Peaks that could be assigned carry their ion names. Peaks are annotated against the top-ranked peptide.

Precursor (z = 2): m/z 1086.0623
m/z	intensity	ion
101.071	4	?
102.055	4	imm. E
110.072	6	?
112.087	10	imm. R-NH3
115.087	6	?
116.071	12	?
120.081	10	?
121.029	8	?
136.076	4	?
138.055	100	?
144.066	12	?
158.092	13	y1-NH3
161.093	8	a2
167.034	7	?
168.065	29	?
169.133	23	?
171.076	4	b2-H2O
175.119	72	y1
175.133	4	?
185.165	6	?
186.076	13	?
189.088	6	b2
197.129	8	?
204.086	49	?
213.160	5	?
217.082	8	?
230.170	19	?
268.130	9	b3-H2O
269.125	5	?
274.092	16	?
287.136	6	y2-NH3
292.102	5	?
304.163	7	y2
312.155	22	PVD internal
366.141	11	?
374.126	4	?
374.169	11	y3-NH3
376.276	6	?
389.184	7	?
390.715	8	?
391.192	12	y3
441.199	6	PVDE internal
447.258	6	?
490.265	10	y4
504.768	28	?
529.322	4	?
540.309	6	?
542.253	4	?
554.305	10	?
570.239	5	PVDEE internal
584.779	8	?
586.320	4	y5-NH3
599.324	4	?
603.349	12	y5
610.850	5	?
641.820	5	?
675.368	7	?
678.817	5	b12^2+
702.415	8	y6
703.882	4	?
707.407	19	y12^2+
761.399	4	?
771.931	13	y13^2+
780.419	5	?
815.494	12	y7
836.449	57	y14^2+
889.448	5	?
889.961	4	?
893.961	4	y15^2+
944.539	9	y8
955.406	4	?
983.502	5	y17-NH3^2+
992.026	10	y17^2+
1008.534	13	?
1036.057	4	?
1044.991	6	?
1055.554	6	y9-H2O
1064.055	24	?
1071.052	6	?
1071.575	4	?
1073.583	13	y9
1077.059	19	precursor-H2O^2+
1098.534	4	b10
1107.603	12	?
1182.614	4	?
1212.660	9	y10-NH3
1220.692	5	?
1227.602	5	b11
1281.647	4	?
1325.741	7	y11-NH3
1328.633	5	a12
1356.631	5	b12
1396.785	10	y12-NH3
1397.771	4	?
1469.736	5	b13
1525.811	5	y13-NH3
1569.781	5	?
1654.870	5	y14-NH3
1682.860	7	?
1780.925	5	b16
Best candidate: TSPVDEEALREELVLVSER
Estimated confidence: very high
Modified residues: none; Elemental formula: C92H155N25O35; Theoretical neutral mass: 2170.1117 Da; Share of listed intensity explained: 44%; Bonds covered: 14 of 18

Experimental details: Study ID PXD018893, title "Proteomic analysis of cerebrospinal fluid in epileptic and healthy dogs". In terms of species, the sample is from Canis lupus familiaris. CSF proteins (35 µg) reduced, alkylated, acetone-precipitated, trypsin-digested, TMT sixplex labelled with pooled internal standard; nanoLC on 50 cm PepMap C18, 120 min gradient, Q Exactive Plus positive mode DDA Top8 with HCD. Sample details: material: cerebrospinal fluid. Digestion enzyme: trypsin. MS used: Q Exactive Plus.